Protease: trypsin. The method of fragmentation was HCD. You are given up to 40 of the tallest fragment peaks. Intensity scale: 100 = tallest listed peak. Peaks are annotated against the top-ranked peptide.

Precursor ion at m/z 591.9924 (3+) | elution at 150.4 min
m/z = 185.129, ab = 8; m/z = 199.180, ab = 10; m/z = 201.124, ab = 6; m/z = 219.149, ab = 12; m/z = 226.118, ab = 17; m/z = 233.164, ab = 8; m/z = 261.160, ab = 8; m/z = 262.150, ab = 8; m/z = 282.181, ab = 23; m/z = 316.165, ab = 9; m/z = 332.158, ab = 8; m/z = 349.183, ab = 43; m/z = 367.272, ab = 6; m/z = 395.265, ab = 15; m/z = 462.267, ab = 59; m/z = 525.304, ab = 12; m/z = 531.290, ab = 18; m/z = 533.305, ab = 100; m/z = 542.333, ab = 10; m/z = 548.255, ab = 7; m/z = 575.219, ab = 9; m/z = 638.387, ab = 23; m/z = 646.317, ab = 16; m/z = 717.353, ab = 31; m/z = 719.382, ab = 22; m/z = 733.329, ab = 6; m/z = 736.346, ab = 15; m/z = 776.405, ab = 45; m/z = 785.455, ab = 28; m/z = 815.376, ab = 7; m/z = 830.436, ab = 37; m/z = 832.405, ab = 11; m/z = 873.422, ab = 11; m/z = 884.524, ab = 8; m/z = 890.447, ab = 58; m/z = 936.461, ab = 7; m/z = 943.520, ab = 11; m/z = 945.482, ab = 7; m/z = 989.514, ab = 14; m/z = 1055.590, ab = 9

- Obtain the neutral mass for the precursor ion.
  1772.955 Da [(m/z − 1.00728) × 3].

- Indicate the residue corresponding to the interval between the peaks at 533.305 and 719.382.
  Observed difference: 186.077. Matching residue: tryptophan (W). Residue mass: 186.079.

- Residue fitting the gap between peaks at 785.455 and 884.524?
  The peaks are 99.069 apart, matching valine (V) with residue mass 99.068.

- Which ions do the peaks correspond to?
  262.150 = y2; 349.183 = y3; 462.267 = y4; 533.305 = y5; 719.382 = y6; 776.405 = y7; 890.447 = y8; 989.514 = y9; 525.304 = b5; 638.387 = b6; 785.455 = b7; 884.524 = b8; 1055.590 = b10; 332.158 = y3-NH3; 873.422 = y8-NH3; 226.118 = b2-H2O; 185.129 = internal AI; 201.124 = internal IS; 233.164 = internal LF-CO; 261.160 = internal LF; 282.181 = internal PAI; 395.265 = internal PAIL; 542.333 = internal PAILF

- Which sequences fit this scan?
  DKPAILFVNGWAISSR, firm, 99%

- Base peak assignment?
  You are looking at y5 at m/z 533.305, which corresponds to the last 5 residues (AISSR), charge 1+.

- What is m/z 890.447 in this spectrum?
  The peak at m/z 890.447 is y8: the last 8 residues (NGWAISSR), charge 1+.